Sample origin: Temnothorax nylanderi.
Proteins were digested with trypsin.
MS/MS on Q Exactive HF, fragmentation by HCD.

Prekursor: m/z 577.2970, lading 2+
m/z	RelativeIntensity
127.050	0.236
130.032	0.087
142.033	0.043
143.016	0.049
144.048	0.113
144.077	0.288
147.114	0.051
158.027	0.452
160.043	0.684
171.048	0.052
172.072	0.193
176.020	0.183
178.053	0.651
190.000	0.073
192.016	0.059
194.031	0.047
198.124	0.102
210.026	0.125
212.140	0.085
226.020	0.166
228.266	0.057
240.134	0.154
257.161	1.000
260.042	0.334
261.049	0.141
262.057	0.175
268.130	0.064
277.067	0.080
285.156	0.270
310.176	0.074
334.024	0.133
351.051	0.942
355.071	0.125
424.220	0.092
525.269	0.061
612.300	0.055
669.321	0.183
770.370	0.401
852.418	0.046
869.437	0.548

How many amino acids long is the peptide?
10 residues long.

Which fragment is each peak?
144.077: a1
147.114: y1
172.072: b1
257.161: a2
268.130: b2-NH3
285.156: b2
310.176: y2
424.220: y3
525.269: y4
612.300: y5
669.321: y6
770.370: y7
852.418: y8-NH3
869.437: y8

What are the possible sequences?
(cam)-NIVTGSTNYK (0.85)

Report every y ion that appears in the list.
y1, y2, y3, y4, y5, y6, y7 and y8.